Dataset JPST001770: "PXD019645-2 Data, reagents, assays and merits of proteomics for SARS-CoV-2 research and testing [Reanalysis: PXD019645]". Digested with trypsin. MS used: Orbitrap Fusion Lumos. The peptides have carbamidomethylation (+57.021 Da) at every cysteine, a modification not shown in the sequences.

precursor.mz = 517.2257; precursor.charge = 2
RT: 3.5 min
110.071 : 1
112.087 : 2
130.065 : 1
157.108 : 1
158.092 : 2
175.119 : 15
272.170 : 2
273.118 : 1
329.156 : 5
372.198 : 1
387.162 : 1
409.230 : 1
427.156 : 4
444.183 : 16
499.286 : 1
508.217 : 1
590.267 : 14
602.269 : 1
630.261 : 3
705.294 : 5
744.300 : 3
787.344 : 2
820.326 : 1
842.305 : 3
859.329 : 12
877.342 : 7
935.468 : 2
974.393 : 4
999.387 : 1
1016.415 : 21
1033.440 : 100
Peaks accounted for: y1+ = 175.119 | y4+ = 590.267 | y5+ = 705.294 | y6+ = 820.326 | y7+ = 877.342 | b3+ = 329.156 | b4+ = 444.183 | b5+ = 630.261 | b6+ = 744.300 | b7+ = 859.329 | y1-H2O+ = 157.108 | y1-NH3+ = 158.092 | y2-NH3+ = 273.118 | y3-NH3+ = 387.162 | b4-NH3+ = 427.156 | b7-NH3+ = 842.305 | a5+ = 602.269 | precursor-H2O++ = 508.217 | precursor+ = 1033.440 | R-NH3 immonium = 112.087
Candidate: RGDDWNDR
Confidence: firm, 99%
Chemical formula: C41H60N16O16 | Mass error: -0.5 ppm | Intensity explained: 84% | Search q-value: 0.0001 | Measured neutral mass: 1032.437 Da | Residues whose order the peaks leave open: none